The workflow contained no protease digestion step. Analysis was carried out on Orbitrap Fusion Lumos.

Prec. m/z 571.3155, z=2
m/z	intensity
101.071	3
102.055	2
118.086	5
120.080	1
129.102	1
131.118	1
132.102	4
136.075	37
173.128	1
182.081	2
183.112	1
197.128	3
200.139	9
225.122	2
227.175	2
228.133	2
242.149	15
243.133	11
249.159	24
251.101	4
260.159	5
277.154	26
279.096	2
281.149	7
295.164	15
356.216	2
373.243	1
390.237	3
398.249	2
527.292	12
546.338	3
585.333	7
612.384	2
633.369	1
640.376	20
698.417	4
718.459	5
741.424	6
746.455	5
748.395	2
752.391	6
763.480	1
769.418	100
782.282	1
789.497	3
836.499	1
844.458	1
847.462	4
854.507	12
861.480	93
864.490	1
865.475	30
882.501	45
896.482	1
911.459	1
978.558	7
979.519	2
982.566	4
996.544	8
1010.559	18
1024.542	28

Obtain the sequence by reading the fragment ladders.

From precursor m/z 571.3155 and charge 2+, the neutral mass comes to 1140.616 Da.

The y ions, taken from the C-terminus, build up from water plus a proton (19.018):
y1 118.086: +99.068 = V
y2 281.149: +163.063 = Y
y? 752.391: +471.242 = a gap that this step does not resolve
y? 865.475: +113.084 = L/I
y? 978.558: +113.083 = L/I
The whole peptide (MH+) lies 163.07 above the last y ion, matching Y

Reading from the N-terminal end, the b series starts at a proton (1.007):
b2 277.154: +276.147 = a gap that could be L/I + Y
b3 390.237: +113.083 = L/I
b4 546.338: +156.101 = R
b5 633.369: +87.031 = S
b6 746.455: +113.086 = L/I
b7 861.480: +115.025 = D
b8 1024.542: +163.062 = Y
Subtract the last b ion from the whole peptide (MH+, less water): 99.07 = V

For the matched peptide, YLLRSLDYV, the calculated mass is 1140.618 Da. Telling L from I takes more than these masses.

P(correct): 99%
Labelled peaks: 861.480: b(7), 136.075: immonium Y, 865.475: y(7), 1024.542: b(8), 277.154: b(2), 249.159: a(2), 996.544: a(8), 978.558: y(8), 281.149: y(2), 752.391: y(6), 718.459: a(6), 118.086: y(1), 746.455: b(6), 251.101: internal DY-CO, 847.462: y(7)-H2O, 390.237: b(3), 546.338: b(4), 227.175: internal LL, 279.096: internal DY, 633.369: b(5), 844.458: b(7)-NH3